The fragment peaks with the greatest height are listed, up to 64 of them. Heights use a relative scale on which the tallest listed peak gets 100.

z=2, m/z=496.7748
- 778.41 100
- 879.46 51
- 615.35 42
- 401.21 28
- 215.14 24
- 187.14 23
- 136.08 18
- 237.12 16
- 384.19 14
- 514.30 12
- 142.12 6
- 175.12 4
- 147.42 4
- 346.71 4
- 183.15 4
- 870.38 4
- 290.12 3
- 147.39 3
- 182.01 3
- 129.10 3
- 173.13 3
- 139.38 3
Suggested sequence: ITYTLPER
P(correct): 0.50
Competing matches: ITYTIPER - 0.50
Assignments for the leading candidate: 136.08 is Imm-Y; 175.12 is y1; 187.14 is a2; 215.14 is b2; 384.19 is y3-NH3; 401.21 is y3; 514.30 is y4; 615.35 is y5; 778.41 is y6; 879.46 is y7

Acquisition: The study's record names Spodoptera frugiperda and Trichoplusia ni. Experimental condition: strain: High Five; material: cells; extract: tryptic peptides, high pH reversed-phase prefractionated; method: MaxQuant Andromeda peak list, HCD FTMS. The protease here was trypsin. Peaks come from MaxQuant's processed lists, in which most multiply charged fragments are given as 1+.